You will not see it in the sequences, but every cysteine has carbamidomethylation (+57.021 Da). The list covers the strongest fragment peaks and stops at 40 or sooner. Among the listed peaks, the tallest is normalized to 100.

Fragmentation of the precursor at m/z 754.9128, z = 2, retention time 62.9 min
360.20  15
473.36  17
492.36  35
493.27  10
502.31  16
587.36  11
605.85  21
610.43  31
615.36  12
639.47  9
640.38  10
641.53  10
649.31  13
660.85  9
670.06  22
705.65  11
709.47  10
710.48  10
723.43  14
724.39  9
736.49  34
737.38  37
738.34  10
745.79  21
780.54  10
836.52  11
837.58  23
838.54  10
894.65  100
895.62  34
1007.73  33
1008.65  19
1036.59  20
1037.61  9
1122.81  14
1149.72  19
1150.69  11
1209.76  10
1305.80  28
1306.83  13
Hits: {"VAESDIGGGLHLGVGK": 0.99}
Modifications: none
Calculated monoisotopic mass: 1507.7995 Da
Precursor error: +7.7 ppm
Bonds covered: 12 of 15
Source protein: Outer membrane protein beta-barrel domain-containing protein (MXAN_0924, Q1DDT8)
Protein positions: 152-167
Ions assigned: y4 at 360.20, y5 at 473.36, b5 at 502.31, a6 at 587.36, y6 at 610.43, b6 at 615.36, y14++ at 670.06, y7 at 723.43, y7 isotope at 724.39, precursor-H2O++ at 745.79, y8 at 780.54, y9 at 837.58, y9 isotope at 838.54, y10 at 894.65, y10 isotope at 895.62, y11 at 1007.73, y11 isotope at 1008.65, b11 at 1036.59, b11 isotope at 1037.61, y12 at 1122.81, b12 at 1149.72, b12 isotope at 1150.69, y13 at 1209.76, b14 at 1305.80, b14 isotope at 1306.83

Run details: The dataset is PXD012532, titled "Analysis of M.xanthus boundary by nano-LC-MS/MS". The sample originates from Myxococcus xanthus DK 1622. Experimental condition: strain: DK1622; material: colony cells from interaction zone; medium: CTT agar (1.5%); pairing: wild type with wild type (non-boundary); genotype: wild type. For digestion, trypsin was used. Recorded with CID fragmentation (instrument: LTQ Orbitrap Velos). Low-resolution MS/MS; allow 0.5 m/z on fragment masses.